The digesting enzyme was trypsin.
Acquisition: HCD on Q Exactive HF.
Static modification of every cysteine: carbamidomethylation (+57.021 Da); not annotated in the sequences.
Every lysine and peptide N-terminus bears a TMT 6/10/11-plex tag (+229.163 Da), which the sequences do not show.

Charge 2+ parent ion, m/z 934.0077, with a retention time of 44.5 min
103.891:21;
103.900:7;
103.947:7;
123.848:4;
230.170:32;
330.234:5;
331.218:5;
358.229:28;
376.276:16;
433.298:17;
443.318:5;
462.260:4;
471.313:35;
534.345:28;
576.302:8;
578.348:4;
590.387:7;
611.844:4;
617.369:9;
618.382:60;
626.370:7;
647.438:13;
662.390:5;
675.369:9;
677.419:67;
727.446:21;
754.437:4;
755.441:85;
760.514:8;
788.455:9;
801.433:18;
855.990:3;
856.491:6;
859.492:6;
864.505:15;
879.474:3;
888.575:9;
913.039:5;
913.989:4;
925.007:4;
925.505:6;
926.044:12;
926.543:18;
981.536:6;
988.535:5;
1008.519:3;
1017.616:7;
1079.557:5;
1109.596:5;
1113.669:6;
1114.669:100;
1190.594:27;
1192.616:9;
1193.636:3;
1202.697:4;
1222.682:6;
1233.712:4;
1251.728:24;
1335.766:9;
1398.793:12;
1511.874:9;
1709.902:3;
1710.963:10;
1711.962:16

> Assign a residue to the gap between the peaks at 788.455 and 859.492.
The gap equals 71.037 and corresponds to alanine (A), which has a residue mass of 71.037.

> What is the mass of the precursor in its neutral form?
The calculation (m/z − 1.00728) × 2 returns 1866.001 Da.

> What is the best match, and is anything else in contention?
TMNVLAESDPGFK
Confidence in the match: 0.98
Runners-up: none

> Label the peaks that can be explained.
230.170 [whole tag]; 331.218 [b1]; 376.276 [y1]; 462.260 [b2]; 576.302 [b3]; 675.369 [b4]; 677.419 [y4]; 788.455 [b5]; 859.492 [b6]; 879.474 [y6]; 925.007 [parent-H2O²⁺]; 925.505 [parent-H2O²⁺ 13C]; 988.535 [b7]; 1008.519 [y7]; 1079.557 [y8]; 1190.594 [b9]

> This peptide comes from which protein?
Family with sequence similarity 114, member A1 (Fam114a1, A0A8I5ZXD6), residues 256 to 268; it is shared, with other genes numbering 1.

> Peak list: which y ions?
y1, y4, y6, y7 and y8.